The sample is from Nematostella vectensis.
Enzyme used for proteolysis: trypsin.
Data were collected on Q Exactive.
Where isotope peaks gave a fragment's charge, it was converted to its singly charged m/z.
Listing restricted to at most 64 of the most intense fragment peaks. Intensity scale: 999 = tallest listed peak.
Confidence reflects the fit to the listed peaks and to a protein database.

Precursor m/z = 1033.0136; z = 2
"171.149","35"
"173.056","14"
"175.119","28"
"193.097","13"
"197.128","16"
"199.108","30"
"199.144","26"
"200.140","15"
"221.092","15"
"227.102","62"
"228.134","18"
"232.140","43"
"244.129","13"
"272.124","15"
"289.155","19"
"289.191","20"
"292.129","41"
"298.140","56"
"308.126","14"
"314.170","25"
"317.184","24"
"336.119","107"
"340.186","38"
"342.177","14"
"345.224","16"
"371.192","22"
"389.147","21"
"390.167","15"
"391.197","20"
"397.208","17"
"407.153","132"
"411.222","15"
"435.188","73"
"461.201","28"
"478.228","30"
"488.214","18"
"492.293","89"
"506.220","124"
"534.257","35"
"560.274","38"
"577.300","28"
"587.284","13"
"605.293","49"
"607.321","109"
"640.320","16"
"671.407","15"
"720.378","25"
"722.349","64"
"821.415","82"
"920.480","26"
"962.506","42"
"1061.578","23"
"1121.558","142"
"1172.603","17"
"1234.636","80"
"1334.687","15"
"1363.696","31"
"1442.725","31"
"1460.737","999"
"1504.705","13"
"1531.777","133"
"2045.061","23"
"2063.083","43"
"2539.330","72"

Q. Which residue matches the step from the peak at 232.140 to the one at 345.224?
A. The gap equals 113.084 and corresponds to leucine or isoleucine (L/I), which has a residue mass of 113.084.

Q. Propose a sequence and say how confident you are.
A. VVDGYAPELSNVVDDFIGR 99%

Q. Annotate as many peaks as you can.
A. a2 (171.149), internal DG (173.056), y1 (175.119), internal GY-CO (193.097), internal PE-CO (199.108), b2 (199.144), internal GY (221.092), internal PE (227.102), y2 (232.140), internal VDG (272.124), internal GYA (292.129), internal APE (298.140), b3 (314.170), internal DGY (336.119), internal PEL (340.186), y3 (345.224), b4 (371.192), internal DGYA (407.153), internal APEL (411.222), internal VDGY (435.188), internal YAPE (461.201), y4 (492.293), b5 (534.257), a6 (577.300), b6-H2O (587.284), b6 (605.293), y5 (607.321), y6 (722.349), y7 (821.415), y8 (920.480), y10 (1121.558), y11 (1234.636), y12 (1363.696), y13-H2O (1442.725), y13 (1460.737), y14 (1531.777)

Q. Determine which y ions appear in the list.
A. y1, y2, y3, y4, y5, y6, y7, y8, y10, y11, y12, y13 and y14.

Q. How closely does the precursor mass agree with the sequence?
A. Theoretical m/z 1033.0155; mass error -1.8 ppm.

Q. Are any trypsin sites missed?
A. Count: 0.